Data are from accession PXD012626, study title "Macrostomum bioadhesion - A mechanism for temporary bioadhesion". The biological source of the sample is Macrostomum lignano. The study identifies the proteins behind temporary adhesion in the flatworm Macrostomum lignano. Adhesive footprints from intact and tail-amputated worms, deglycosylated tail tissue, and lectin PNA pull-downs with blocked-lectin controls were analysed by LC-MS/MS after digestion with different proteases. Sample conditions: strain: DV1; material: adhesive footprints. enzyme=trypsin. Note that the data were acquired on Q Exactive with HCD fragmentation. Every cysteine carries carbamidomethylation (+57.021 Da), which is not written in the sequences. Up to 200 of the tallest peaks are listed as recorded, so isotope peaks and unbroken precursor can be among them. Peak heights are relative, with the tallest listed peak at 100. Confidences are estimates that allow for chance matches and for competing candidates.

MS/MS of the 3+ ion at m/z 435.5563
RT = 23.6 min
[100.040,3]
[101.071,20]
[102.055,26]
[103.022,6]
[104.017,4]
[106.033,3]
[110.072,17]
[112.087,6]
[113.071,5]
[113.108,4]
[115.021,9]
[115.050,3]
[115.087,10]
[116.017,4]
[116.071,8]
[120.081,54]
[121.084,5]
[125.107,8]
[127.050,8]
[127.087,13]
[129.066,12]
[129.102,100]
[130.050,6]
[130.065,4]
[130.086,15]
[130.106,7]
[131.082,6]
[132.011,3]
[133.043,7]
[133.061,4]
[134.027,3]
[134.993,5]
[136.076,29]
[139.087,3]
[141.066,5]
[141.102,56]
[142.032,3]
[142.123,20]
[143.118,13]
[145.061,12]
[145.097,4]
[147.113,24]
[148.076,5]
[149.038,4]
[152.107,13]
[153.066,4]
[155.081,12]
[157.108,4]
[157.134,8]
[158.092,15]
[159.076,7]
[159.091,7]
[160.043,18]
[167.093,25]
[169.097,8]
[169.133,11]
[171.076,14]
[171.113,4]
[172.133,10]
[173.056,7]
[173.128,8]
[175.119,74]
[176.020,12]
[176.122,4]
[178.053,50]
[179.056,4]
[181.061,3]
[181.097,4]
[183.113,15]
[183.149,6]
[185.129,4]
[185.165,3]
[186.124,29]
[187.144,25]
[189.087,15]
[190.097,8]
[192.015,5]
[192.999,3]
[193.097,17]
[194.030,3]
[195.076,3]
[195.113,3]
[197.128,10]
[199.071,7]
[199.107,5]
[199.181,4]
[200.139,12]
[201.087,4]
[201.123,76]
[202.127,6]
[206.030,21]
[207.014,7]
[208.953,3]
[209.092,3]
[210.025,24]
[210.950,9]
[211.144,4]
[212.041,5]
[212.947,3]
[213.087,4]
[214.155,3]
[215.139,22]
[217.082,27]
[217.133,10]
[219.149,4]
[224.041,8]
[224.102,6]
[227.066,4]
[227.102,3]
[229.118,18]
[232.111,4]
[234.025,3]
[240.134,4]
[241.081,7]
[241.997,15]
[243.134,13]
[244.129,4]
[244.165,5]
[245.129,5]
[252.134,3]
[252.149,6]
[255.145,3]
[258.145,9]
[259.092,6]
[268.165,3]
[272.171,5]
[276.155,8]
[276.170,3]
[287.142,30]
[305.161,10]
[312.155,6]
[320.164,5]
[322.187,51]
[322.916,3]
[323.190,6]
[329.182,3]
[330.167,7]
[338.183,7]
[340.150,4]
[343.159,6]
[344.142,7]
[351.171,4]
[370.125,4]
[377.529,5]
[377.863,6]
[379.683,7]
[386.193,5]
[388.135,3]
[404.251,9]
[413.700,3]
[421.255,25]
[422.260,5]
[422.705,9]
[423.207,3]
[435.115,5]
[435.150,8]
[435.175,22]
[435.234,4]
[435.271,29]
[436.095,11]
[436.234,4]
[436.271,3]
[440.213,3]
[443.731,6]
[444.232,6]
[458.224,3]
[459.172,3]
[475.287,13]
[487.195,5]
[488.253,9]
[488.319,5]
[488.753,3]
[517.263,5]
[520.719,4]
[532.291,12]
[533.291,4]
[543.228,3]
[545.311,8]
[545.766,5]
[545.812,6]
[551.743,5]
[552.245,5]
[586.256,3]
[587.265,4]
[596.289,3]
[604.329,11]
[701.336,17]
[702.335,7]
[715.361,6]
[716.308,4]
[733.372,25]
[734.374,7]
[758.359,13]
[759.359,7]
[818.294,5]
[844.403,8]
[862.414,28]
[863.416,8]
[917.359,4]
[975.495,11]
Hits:
#1 LTDLEEEAKEK - 99%
Error: -2.8 ppm | Share of listed intensity explained: 21% | Cleavages seen: 10 of 10 | Residues whose order the peaks leave open: none
Assignments: 102.055 immonium E; 129.102 y1-H2O; 130.086 y1-NH3; 147.113 y1; 187.144 a2; 197.128 b2-H2O; 215.139 b2; 258.145 y2-H2O; 276.155 y2; 312.155 b3-H2O; 330.167 b3; 404.251 y3; 422.705 y7-H2O²⁺; 423.207 y7-H2O²⁺+i; 475.287 y4; 488.253 y8²⁺; 488.753 y8²⁺+i; 545.766 y9²⁺; 596.289 y10²⁺; 604.329 y5; 701.336 b6; 702.335 b6+i; 715.361 y6-H2O; 733.372 y6; 734.374 y6+i; 844.403 y7-H2O; 862.414 y7; 863.416 y7+i; 975.495 y8